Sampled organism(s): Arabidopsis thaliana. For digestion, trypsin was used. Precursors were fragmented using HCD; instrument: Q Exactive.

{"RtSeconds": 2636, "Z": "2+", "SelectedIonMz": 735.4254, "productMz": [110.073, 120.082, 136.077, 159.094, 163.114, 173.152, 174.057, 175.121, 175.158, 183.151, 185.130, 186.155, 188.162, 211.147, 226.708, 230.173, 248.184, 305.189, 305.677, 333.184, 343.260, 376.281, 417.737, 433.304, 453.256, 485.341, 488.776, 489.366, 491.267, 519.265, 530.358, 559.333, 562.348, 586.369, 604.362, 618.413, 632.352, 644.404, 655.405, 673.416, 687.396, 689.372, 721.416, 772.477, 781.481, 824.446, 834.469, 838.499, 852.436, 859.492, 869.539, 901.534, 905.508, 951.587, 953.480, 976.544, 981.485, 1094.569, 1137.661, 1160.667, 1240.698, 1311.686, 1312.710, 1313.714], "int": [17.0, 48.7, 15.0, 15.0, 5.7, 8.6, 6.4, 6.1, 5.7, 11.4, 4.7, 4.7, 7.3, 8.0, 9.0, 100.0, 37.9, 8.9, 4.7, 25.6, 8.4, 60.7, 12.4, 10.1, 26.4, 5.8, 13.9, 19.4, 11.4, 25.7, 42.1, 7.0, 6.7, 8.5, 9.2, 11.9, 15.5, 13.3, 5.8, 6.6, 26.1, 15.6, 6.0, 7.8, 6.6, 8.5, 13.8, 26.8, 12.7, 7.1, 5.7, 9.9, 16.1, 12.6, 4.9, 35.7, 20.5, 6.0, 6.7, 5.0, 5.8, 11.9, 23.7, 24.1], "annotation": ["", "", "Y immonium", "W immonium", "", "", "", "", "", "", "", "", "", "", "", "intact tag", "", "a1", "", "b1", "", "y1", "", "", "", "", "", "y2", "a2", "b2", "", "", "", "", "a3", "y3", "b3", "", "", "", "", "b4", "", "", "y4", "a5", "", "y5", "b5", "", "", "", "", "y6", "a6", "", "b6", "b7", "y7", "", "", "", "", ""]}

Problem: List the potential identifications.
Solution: (tmt)-CWLGYELK(tmt) (99%)

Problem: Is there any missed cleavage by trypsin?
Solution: Count: 0.